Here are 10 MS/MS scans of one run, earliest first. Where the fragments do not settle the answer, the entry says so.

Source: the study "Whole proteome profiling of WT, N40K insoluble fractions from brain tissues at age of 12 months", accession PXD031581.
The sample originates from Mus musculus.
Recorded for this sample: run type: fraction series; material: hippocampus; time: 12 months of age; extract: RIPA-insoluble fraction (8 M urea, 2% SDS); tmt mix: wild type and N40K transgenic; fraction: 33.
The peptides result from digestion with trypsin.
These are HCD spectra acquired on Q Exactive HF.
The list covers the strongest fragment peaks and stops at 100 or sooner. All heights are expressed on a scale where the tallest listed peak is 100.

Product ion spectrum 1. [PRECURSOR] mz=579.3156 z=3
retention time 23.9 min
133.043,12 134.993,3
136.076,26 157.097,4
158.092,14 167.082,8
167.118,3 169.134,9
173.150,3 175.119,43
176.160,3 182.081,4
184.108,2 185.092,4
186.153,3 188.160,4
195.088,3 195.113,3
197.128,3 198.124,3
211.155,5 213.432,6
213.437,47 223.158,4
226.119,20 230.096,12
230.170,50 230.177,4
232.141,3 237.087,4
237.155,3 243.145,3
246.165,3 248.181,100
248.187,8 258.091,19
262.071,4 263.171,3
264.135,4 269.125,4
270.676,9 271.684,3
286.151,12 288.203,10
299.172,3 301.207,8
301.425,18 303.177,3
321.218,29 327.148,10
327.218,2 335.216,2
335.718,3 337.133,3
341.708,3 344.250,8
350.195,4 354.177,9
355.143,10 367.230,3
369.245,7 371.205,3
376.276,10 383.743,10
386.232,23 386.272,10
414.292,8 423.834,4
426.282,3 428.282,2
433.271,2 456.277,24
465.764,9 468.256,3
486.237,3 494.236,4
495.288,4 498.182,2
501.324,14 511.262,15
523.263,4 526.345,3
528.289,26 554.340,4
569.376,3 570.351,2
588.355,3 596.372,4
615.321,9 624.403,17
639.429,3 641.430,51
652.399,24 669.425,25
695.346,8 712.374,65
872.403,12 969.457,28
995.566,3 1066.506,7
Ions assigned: 175.119 is y1 +R | 303.177 is y2 +Q | 528.289 is y4 +PQ | 615.321 is y5 +S | 712.374 is y6 +P | 872.403 is y7 +C[Carbamidomethyl] | 969.457 is y8 +P | 1066.506 is y9 +P | 386.272 is b1 +[TMT6plex]-R | 237.155 is b2++ +S | 570.351 is b3 +P | 669.425 is b4 +V | 335.216 is b4++ | 383.743 is b5++ +P | 158.092 is y1-NH3 | 286.151 is y2-NH3 | 511.262 is y4-NH3 | 695.346 is y6-NH3 | 456.277 is b2-NH3 | 652.399 is b4-NH3 | 641.430 is a4 | 354.177 is int. PQQ | 355.143 is int. PPC[Carbamidomethyl] | 133.043 is imm(C(cam)) | 230.170 is whole tag | 335.718 is b4++ iso1
Sequence: [TMT6plex]-RSPVPPC[Carbamidomethyl]PSPQQR with an M+1 precursor (99%)

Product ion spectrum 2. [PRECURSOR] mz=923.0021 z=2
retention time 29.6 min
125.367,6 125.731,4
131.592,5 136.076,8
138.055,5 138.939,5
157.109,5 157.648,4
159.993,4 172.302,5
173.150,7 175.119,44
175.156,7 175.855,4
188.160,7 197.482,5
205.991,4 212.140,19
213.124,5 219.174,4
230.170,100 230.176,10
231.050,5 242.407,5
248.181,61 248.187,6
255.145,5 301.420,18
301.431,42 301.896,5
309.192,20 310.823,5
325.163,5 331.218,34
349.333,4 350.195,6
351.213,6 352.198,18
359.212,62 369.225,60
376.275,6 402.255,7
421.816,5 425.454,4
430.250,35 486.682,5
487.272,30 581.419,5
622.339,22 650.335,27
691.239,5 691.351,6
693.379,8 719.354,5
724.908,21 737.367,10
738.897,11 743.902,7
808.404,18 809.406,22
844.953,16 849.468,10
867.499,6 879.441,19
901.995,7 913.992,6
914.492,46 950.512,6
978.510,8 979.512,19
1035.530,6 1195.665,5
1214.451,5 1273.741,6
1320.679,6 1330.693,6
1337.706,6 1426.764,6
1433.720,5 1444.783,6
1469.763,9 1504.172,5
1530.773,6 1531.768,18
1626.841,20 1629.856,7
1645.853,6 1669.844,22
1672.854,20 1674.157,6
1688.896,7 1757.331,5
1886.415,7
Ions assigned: 175.119 is y1 +R | 369.225 is y3 +PP | 359.212 is b1 +[TMT6plex]-E | 430.250 is b2 +A | 487.272 is b3 +G | 650.335 is b4 +Y | 737.367 is b5 +S | 808.404 is b6 +A | 879.441 is b7 +A | 978.510 is b8 +V | 1035.530 is b9 +G | 157.109 is y1-H2O | 255.145 is y2-NH3 | 351.213 is y3-H2O | 352.198 is y3-NH3 | 693.379 is y6-NH3 | 849.468 is y8-NH3 | 719.354 is b5-H2O | 331.218 is a1 | 402.255 is a2 | 622.339 is a4 | 950.512 is a8 | 913.992 is prec-NH3++ | 136.076 is imm(Y) | 230.170 is whole tag | 809.406 is b6 iso1 | 914.492 is prec-NH3++ iso1 | 979.512 is b8 iso1
Sequence: [TMT6plex]-EAGYSAAVGVGQRPPR with an M+1 precursor (85%)

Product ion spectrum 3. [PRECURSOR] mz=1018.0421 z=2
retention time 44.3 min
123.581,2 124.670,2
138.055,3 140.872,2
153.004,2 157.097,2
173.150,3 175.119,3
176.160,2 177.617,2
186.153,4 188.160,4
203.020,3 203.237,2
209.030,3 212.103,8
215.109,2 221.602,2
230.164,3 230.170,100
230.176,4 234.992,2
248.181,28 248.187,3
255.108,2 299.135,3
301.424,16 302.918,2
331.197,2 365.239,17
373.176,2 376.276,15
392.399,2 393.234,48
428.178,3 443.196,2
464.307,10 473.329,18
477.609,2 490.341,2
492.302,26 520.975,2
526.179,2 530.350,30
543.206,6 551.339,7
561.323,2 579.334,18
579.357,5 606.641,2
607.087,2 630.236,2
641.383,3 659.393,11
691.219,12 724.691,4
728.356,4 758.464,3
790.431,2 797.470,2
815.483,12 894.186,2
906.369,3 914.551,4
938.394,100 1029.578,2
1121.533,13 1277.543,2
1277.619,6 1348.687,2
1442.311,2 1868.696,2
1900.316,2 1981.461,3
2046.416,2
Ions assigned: 376.276 is y1 +K[TMT6plex] | 473.329 is y2 +P | 530.350 is y3 +G | 659.393 is y4 +E | 758.464 is y5 +V | 815.483 is y6 +G | 914.551 is y7 +V | 1029.578 is y8 +D | 393.234 is b1 +[TMT6plex]-Y | 492.302 is b2 +V | 579.334 is b3 +S | 790.431 is b5 +PN | 1121.533 is b8 +SED | 1277.619 is b10 +VG | 641.383 is y4-H2O | 797.470 is y6-H2O | 561.323 is b3-H2O | 365.239 is a1 | 464.307 is a2 | 551.339 is a3 | 299.135 is int. SPN | 428.178 is int. PNSE | 543.206 is int. PNSED | 230.170 is whole tag
Sequence: [TMT6plex]-YVSPNSEDVGVEGPK[TMT6plex] (99%)

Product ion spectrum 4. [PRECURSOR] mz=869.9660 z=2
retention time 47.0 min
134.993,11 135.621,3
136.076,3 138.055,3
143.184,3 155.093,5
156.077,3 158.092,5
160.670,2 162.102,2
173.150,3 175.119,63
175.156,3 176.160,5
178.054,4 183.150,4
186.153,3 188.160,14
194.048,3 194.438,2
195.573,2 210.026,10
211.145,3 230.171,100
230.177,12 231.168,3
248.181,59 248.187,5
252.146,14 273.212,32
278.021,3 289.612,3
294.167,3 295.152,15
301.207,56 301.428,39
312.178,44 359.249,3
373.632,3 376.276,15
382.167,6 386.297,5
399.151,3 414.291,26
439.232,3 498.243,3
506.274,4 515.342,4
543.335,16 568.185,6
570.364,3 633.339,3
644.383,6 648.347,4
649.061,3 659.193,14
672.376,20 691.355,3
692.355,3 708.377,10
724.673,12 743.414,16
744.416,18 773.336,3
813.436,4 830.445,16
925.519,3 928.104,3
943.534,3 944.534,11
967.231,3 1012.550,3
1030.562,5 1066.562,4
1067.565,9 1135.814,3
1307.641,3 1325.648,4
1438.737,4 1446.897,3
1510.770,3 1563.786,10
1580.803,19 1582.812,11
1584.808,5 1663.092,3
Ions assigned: 175.119 is y1 +R | 312.178 is y2 +H | 498.243 is y4 +GE | 708.377 is y6 +PL | 1066.562 is y10 | 301.207 is b1 +[TMT6plex]-A | 414.291 is b2 +L | 543.335 is b3 +E | 672.376 is b4 +E | 743.414 is b5 +A | 830.445 is b6 +S | 943.534 is b7 +L | 1030.562 is b8 +S | 158.092 is y1-NH3 | 294.167 is y2-H2O | 295.152 is y2-NH3 | 691.355 is y6-NH3 | 925.519 is b7-H2O | 1012.550 is b8-H2O | 273.212 is a1 | 386.297 is a2 | 515.342 is a3 | 644.383 is a4 | 230.171 is whole tag | 692.355 is y6-NH3 iso1 | 744.416 is b5 iso1 | 944.534 is b7 iso1 | 1067.565 is y10 iso1
Sequence: [TMT6plex]-ALEEASLSPLGEHR with an M+1 precursor (85%)

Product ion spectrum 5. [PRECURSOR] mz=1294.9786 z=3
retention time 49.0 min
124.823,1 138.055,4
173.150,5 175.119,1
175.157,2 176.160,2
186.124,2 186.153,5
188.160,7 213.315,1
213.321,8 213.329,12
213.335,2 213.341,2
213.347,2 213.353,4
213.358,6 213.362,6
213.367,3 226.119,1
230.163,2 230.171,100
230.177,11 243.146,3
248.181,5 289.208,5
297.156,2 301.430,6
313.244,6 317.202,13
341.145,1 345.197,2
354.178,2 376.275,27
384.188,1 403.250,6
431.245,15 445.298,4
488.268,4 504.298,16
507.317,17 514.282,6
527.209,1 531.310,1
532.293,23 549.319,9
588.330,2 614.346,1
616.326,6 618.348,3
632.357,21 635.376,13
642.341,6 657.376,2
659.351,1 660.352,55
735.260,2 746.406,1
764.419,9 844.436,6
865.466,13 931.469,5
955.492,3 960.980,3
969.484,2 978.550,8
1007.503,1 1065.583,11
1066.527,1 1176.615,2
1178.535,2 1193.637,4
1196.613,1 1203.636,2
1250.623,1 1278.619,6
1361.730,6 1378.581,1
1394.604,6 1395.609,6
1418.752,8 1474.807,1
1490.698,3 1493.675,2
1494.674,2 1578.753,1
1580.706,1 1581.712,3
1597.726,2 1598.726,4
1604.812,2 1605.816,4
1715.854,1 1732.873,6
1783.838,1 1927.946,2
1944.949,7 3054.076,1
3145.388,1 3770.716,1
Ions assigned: 376.275 is y1 +K[TMT6plex] | 507.317 is y2 +M | 635.376 is y3 +Q | 764.419 is y4 +E | 865.466 is y5 +T | 978.550 is y6 +L | 1065.583 is y7 +S | 1193.637 is y8 +Q | 1361.730 is y10 +PA | 1418.752 is y11 +G | 1604.812 is y13 +GE | 1732.873 is y15 +GA | 1944.949 is y17 +PD | 317.202 is b1 +[TMT6plex]-S | 431.245 is b2 +N | 532.293 is b3 +T | 660.352 is b4 +Q | 844.436 is b6 +PS | 931.469 is b7 +S | 1178.535 is b9 +C[Carbamidomethyl]S | 1394.604 is b11 +SE | 1493.675 is b12 +V | 1580.706 is b13 +S | 969.484 is b14++ +K[TMT6plex] | 618.348 is y3-NH3 | 746.406 is y4-H2O | 1176.615 is y8-NH3 | 1715.854 is y15-NH3 | 514.282 is b3-H2O | 642.341 is b4-H2O | 960.980 is b14-NH3++ | 1066.527 is b16-H2O++ | 289.208 is a1 | 403.250 is a2 | 504.298 is a3 | 632.357 is a4 | 226.119 is int. QP | 297.156 is int. PAQ | 341.145 is int. PDGA | 354.178 is int. GPAQ | 384.188 is int. PAQS | 445.298 is int. SK[TMT6plex] | 527.209 is int. PDGAGE | 657.376 is int. SK[TMT6plex]PD | 230.171 is whole tag | 1395.609 is b11 iso1 | 1494.674 is b12 iso1 | 1581.712 is b13 iso1 | 1605.816 is y13 iso1
Sequence: [TMT6plex]-SNTQPSSC[Carbamidomethyl]SSEVSK[TMT6plex]PDGAGEGPAQSLTEQMK[TMT6plex] with an M+1 precursor (99%)

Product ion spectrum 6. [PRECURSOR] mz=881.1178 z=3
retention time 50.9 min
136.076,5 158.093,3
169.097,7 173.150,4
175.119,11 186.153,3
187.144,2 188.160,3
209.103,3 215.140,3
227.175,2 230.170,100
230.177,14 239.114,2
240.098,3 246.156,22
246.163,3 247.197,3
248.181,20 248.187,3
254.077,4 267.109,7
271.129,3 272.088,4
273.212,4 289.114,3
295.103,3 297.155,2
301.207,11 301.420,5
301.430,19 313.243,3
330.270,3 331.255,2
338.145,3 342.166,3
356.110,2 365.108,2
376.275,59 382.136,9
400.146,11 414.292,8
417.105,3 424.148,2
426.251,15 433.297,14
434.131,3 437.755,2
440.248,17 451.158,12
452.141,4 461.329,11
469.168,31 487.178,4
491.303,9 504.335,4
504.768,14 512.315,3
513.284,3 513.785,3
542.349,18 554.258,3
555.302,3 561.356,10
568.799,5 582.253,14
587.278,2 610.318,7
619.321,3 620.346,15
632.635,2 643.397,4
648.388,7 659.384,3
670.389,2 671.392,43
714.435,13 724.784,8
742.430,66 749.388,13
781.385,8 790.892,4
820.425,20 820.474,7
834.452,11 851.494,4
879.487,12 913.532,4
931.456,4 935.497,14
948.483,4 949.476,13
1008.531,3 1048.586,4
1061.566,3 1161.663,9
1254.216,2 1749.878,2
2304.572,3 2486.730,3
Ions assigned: 376.275 is y1 +K[TMT6plex] | 491.303 is y2 +D | 246.156 is y2++ | 620.346 is y3 +E | 749.388 is y4 +E | 820.425 is y5 +A | 948.483 is y6 +Q | 1061.566 is y7 +L | 301.207 is b1 +[TMT6plex]-A | 414.292 is b2 +L | 542.349 is b3 +Q | 671.392 is b4 +E | 742.430 is b5 +A | 879.487 is b6 +H | 440.248 is b6++ | 1008.531 is b7 +Q[Deamidated] | 504.768 is b7++ | 568.799 is b8++ +Q | 619.321 is b9++ +T | 790.892 is b12++ +LDD | 931.456 is y6-NH3 | 610.318 is b9-H2O++ | 273.212 is a1 | 643.397 is a4 | 714.435 is a5 | 851.494 is a6 | 338.145 is int. EAH | 230.170 is whole tag
Sequence: [TMT6plex]-ALQEAHQ[Deamidated]QTLDDLQAEEDK[TMT6plex] (99%)

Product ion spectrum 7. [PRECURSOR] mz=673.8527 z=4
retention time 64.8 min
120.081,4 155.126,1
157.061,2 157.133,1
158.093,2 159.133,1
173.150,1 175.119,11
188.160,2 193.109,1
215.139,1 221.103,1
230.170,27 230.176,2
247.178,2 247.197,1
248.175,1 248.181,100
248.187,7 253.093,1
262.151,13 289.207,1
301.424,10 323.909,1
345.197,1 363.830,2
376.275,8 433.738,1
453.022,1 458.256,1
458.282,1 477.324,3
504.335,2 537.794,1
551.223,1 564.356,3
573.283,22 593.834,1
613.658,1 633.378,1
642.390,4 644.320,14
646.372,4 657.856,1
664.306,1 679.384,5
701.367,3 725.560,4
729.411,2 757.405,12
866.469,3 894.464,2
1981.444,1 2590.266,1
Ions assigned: 376.275 is y1 +K[TMT6plex] | 458.256 is b2 +[TMT6plex]-NN | 573.283 is b3 +D | 644.320 is b4 +A | 757.405 is b5 +L | 894.464 is b6 +H | 729.411 is a5 | 866.469 is a6 | 230.170 is whole tag
Sequence: [TMT6plex]-NNDALHMSLESLIC[Carbamidomethyl]ESRDK[TMT6plex] with an M+2 precursor (85%)

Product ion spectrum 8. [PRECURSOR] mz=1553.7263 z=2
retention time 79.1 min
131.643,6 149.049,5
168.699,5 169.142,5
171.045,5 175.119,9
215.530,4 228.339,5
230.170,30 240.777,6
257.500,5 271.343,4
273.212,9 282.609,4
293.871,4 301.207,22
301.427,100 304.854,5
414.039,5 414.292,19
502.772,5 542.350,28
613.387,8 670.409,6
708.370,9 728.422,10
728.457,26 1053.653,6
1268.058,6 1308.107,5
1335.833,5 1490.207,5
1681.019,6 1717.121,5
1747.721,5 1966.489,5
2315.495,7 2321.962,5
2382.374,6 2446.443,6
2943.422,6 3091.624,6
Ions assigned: 175.119 is y1 +R | 708.370 is y6 | 301.207 is b1 +[TMT6plex]-A | 414.292 is b2 +I | 542.350 is b3 +Q | 613.387 is b4 +A | 670.409 is b5 +G | 273.212 is a1 | 230.170 is whole tag
Sequence: [TMT6plex]-AIQAGYSQDDEC[Carbamidomethyl]IPVMTSSN[Deamidated]MTSTIR with an M+1 precursor (70%) or [TMT6plex]-AIQAGYSQ[Deamidated]DDEC[Carbamidomethyl]IPVMTSSNMTSTIR with an M+1 precursor (15%) or [TMT6plex]-AIQAGYSQDDEC[Carbamidomethyl]IPVMTSSNMTSTIR with an M+2 precursor (5%)

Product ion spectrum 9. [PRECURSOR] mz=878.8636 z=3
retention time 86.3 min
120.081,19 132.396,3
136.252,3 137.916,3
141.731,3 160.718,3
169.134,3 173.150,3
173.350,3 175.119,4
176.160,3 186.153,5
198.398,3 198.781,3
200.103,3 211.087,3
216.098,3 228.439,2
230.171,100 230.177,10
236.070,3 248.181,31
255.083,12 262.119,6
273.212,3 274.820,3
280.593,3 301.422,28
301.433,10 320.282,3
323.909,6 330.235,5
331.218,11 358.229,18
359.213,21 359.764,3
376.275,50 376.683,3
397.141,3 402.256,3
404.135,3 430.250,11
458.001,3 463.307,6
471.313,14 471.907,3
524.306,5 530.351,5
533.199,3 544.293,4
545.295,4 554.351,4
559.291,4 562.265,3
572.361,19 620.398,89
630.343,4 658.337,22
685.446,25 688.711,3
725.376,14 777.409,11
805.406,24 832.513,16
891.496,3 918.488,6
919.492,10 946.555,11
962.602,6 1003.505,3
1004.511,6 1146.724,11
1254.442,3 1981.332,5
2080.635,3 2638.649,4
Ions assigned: 376.275 is y1 +K[TMT6plex] | 962.602 is y5 | 1146.724 is y7 +AI | 358.229 is b1 +[TMT6plex]-Q | 471.313 is b2 +L | 572.361 is b3 +T | 685.446 is b4 +I | 832.513 is b5 +F | 946.555 is b6 +N | 554.351 is b3-H2O | 330.235 is a1 | 120.081 is imm(F) | 230.171 is whole tag
Sequence: [TMT6plex]-QLTIFNTQAQIAIGGK[TMT6plex]DK[TMT6plex] with an M+1 precursor (98%)

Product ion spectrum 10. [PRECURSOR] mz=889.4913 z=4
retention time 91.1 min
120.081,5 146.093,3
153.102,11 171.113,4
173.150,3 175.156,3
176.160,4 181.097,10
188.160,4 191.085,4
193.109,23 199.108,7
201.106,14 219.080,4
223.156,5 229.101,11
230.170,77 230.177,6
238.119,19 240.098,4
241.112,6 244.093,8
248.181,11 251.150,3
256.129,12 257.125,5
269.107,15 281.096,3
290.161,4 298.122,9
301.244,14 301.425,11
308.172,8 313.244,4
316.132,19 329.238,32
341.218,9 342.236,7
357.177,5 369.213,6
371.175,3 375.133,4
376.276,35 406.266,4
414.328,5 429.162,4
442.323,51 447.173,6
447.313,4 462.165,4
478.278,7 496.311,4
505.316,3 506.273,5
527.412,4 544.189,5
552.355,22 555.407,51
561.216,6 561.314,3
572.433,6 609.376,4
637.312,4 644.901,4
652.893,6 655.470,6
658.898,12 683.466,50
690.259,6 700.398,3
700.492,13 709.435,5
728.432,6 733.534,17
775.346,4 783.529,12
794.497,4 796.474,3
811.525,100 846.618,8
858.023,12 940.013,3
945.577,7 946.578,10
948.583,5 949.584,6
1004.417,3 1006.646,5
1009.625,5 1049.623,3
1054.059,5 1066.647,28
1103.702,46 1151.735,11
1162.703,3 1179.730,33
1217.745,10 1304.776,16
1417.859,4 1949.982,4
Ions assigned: 376.276 is y1 +K[TMT6plex] | 733.534 is y2 +K[TMT6plex] | 846.618 is y3 +L | 1006.646 is y4 +C[Carbamidomethyl] | 1103.702 is y5 +P | 552.355 is y5++ | 1217.745 is y6 +N | 609.376 is y6++ | 1304.776 is y7 +S | 652.893 is y7++ | 1417.859 is y8 +L | 709.435 is y8++ | 940.013 is y12++ | 1054.059 is y14++ +PM | 329.238 is b1 +[TMT6plex]-V | 442.323 is b2 +I | 555.407 is b3 +I | 683.466 is b4 +Q | 811.525 is b5 +Q | 1009.625 is b7 +PT | 1066.647 is b8 +G | 1179.730 is b9 +L | 658.898 is b10++ +H | 794.497 is b5-NH3 | 1049.623 is b8-NH3 | 1162.703 is b9-NH3 | 301.244 is a1 | 414.328 is a2 | 527.412 is a3 | 655.470 is a4 | 783.529 is a5 | 1151.735 is a9 | 171.113 is int. GL | 181.097 is int. PT-H2O | 191.085 is int. MS-CO | 199.108 is int. PT | 201.106 is int. MP-CO | 219.080 is int. MS | 223.156 is int. LH-CO | 229.101 is int. MP | 238.119 is int. PTG-H2O | 241.112 is int. HM-CO | 244.093 is int. NE | 251.150 is int. LH | 256.129 is int. PTG | 257.125 is int. QQ | 269.107 is int. HM | 298.122 is int. PMS-H2O | 308.172 is int. GLH | 316.132 is int. PMS | 357.177 is int. NEL | 369.213 is int. PTGL | 371.175 is int. PC[Carbamidomethyl]L | 375.133 is int. MNE | 447.173 is int. MPMS | 462.165 is int. SMNE | 506.273 is int. PTGLH | 561.216 is int. PMSMN | 637.312 is int. PTGLHM | 690.259 is int. PMSMNE | 728.432 is int. PC[Carbamidomethyl]LK[TMT6plex] | 230.170 is whole tag
Sequence: [TMT6plex]-VIIQQPTGLHMPMSMNELSNPC[Carbamidomethyl]LK[TMT6plex]K[TMT6plex] with an M+1 precursor (99%)